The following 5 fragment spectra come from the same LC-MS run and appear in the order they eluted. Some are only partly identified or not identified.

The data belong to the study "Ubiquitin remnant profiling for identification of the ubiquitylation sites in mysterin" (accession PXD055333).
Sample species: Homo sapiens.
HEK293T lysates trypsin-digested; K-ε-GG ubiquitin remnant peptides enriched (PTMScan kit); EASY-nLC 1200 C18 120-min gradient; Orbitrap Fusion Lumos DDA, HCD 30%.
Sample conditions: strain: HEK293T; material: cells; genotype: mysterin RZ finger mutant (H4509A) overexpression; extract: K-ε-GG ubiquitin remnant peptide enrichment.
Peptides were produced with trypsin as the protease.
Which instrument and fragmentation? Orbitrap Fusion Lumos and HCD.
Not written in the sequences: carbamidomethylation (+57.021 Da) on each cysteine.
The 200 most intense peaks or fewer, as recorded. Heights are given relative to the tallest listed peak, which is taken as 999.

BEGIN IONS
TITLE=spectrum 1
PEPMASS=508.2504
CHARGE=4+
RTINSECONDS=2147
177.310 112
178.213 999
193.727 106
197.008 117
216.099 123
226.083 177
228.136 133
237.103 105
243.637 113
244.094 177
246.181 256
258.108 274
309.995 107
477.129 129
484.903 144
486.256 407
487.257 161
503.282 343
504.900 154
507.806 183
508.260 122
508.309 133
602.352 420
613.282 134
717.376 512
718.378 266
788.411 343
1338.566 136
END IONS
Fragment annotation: 216.099 [a(2)] | 226.083 [b(2)-18] | 228.136 [int. VQ] | 244.094 [b(2)] | 246.181 [y(2)] | 258.108 [int. EQ] | 486.256 [y(4)-17] | 487.257 [y(4)-17 13C] | 503.282 [y(4)] | 602.352 [y(5)] | 717.376 [y(6)] | 718.378 [y(6) 13C] | 788.411 [y(7)]
Best candidate: NEK[+114.0429]EQKNQEADVQEVK, low or NEKEQK[+114.0429]NQEADVQEVK, low
Positional isomers that this scan does not fully resolve.
Protein match: E3 ubiquitin-protein ligase RNF213 (RNF213, Q63HN8)
Neutral mass: 2028.972 Da

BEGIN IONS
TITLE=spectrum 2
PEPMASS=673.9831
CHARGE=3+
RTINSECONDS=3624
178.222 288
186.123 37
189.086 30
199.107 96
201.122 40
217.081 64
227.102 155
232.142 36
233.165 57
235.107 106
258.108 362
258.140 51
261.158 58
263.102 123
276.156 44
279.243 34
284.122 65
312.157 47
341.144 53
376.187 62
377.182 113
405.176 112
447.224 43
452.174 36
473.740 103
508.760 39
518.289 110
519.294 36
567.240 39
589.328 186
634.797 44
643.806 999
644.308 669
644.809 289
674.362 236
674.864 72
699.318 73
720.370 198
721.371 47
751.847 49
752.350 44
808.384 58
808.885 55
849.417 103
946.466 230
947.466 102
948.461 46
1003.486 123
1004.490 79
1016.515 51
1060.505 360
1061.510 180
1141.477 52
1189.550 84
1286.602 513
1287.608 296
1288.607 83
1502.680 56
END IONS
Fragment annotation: 189.086 [int. SE-28] | 199.107 [int. EP-28] | 201.122 [int. LS] | 217.081 [int. SE] | 227.102 [int. EP] | 233.165 [int. FL-28] | 235.107 [int. DF-28] | 258.108 [b(3)] | 261.158 [int. FL] | 263.102 [int. DF] | 276.156 [y(2)] | 284.122 [int. PEG] | 341.144 [int. PEGG] | 376.187 [int. DFL] | 377.182 [a(4)] | 405.176 [b(4)] | 447.224 [int. ADFL] | 473.740 [y(7)^2] | 518.289 [y(3)] | 519.294 [y(3) 13C] | 567.240 [int. PEGGPE] | 589.328 [y(4)] | 634.797 [y(11)-18^2] | 643.806 [y(11)^2] | 644.308 [y(11)^2 13C] | 644.809 [y(11)^2 13C2] | 699.318 [y(12)-18^2] | 720.370 [y(5)] | 721.371 [y(5) 13C] | 751.847 [y(13)^2] | 752.350 [y(13)^2 13C] | 808.384 [y(14)^2] | 808.885 [y(14)^2 13C] | 849.417 [y(6)] | 946.466 [y(7)] | 947.466 [y(7) 13C] | 1003.486 [y(8)] | 1004.490 [y(8) 13C] | 1060.505 [y(9)] | 1061.510 [y(9) 13C] | 1189.550 [y(10)] | 1286.602 [y(11)] | 1287.608 [y(11) 13C] | 1288.607 [y(11) 13C2] | 1502.680 [y(13)]
Best candidate: AADFLSEPEGGPEMAK[+114.0429]EK, very high
Mods: a diglycine remnant of ubiquitin on K16
Formula: C86H134N22O32S
Monoisotopic mass: 2018.9255 Da
Protein match: E3 ubiquitin-protein ligase RNF213 (RNF213, Q63HN8)
Neutral mass: 2018.927 Da
Stretches of unproven order: A1-D3, S6-E7, E17-K18

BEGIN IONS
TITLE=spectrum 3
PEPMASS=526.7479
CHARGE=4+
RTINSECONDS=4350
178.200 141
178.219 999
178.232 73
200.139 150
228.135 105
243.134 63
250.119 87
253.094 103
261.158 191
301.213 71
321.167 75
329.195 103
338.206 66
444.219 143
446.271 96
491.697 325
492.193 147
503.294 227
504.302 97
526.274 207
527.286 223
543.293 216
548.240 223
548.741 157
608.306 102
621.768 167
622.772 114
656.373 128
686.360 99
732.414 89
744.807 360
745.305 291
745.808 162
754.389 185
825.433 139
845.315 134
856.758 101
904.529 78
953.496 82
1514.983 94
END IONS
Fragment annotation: 253.094 [b(2)] | 261.158 [y(2)] | 491.697 [b(7)^2] | 503.294 [y(3)] | 504.302 [y(3) 13C] | 548.240 [b(8)^2] | 548.741 [b(8)^2 13C] | 621.768 [b(9)^2] | 744.807 [b(11)^2] | 745.305 [b(11)^2 13C] | 745.808 [b(11)^2 13C2] | 845.315 [b(6)]
Best candidate: HDWNYEHLFMDIK[+114.0429]NK, high or HDWNYEHLFMDIKNK[+114.0429], very low
Positional isomers that this scan does not fully resolve.
Mods: a diglycine remnant of ubiquitin on K13
Formula: C95H134N26O27S
Monoisotopic mass: 2102.9632 Da
Protein match: E3 ubiquitin-protein ligase RNF213 (RNF213, Q63HN8)
Neutral mass: 2102.962 Da
Stretches of unproven order: H1-D2, W3-E6, M10-D11, N14-K15

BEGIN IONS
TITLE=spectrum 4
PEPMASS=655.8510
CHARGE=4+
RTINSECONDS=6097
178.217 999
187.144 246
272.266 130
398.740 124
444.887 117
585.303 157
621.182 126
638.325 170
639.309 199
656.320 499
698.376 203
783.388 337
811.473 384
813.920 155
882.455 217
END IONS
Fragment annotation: 585.303 [b(5)] | 698.376 [b(6)] | 783.388 [y(7)] | 811.473 [b(7)] | 882.455 [y(8)]
Best candidate: GERLELLIDK[+114.0429]TENLVDSSVTFK, low
Neutral mass: 2619.375 Da

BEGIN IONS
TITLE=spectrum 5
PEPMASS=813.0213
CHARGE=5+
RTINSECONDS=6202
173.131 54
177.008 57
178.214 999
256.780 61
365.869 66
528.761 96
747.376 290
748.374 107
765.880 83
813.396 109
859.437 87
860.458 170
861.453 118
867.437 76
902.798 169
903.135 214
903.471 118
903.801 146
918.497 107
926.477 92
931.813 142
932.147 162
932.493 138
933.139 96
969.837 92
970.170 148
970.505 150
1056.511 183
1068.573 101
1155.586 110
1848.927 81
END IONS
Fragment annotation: 528.761 [b(9)^2] | 747.376 [y(5)] | 748.374 [y(5) 13C] | 765.880 [y(12)^2] | 860.458 [y(6)] | 902.798 [y(22)^3] | 903.135 [y(22)^3 13C] | 903.471 [y(22)^3 13C2] | 903.801 [y(22)^3 13C3] | 931.813 [y(23)^3] | 932.147 [y(23)^3 13C] | 1056.511 [b(9)] | 1155.586 [b(10)]
Best candidate: NNWEKEIAAVISPELEHLDKTLPTMNNLISQDK[+114.0429]R, low
Neutral mass: 4060.070 Da